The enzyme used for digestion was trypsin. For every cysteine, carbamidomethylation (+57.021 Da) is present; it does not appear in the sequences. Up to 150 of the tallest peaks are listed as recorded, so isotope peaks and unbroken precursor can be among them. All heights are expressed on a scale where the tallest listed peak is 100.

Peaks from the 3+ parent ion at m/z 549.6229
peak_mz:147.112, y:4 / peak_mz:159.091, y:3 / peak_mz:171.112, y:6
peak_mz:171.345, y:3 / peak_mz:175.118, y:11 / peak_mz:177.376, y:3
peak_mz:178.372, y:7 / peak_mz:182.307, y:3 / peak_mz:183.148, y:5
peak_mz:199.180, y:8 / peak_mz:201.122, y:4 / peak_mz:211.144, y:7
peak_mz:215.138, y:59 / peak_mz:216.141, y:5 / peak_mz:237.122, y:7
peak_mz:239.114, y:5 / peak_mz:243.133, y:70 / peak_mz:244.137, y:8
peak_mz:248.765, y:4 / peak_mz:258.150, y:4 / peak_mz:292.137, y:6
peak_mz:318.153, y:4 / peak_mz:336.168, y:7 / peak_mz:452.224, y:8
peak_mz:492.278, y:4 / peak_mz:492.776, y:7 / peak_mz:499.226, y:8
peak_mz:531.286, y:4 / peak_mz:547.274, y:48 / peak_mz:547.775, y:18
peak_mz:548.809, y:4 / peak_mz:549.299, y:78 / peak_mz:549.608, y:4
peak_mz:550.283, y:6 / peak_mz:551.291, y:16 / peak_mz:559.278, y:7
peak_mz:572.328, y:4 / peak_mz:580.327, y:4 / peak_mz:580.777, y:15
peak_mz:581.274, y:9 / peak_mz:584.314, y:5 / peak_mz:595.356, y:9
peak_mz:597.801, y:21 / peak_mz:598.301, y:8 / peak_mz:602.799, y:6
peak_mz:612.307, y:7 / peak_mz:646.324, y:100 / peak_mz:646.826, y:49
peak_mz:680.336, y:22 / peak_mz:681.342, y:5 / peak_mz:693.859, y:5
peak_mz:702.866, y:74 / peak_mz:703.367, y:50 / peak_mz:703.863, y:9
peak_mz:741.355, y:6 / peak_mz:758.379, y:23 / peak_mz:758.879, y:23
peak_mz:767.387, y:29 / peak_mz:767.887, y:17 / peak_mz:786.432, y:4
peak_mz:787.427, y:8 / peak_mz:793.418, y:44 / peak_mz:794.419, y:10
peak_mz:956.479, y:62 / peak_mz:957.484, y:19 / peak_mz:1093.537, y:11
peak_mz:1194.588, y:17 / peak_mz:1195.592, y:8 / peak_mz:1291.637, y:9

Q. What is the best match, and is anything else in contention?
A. IELPTHYLEVNYR
ID confidence: very high, 99%

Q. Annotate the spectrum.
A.
mz,ion
646.324,y10^2
702.866,y11^2
243.133,b2
956.479,y7
215.138,a2
703.367,y11^2 M+1
646.826,y10^2 M+1
547.274,y8^2
793.418,y6
767.387,y12^2
758.379,y12-H2O^2
758.879,y12-H2O^2 M+1
680.336,y5
597.801,y9^2
957.484,y7 M+1
547.775,y8^2 M+1
1194.588,y9
767.887,y12^2 M+1
551.291,y4
175.118,y1
1093.537,y8
794.419,y6 M+1
1291.637,y10
703.863,y11^2 M+2
1195.592,y9 M+1
598.301,y9^2 M+1
499.226,internal-PTHY
244.137,b2 M+1
452.224,y3
211.144,internal-LP
336.168,internal-PTH
741.355,internal-PTHYLE
693.859,y11-H2O^2
183.148,internal-LP-CO
681.342,y5 M+1
216.141,a2 M+1
239.114,internal-TH
318.153,internal-PTH-H2O

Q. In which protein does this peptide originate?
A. Small ribosomal subunit protein uS4m (RPS4, Q31708), residues 312 to 324.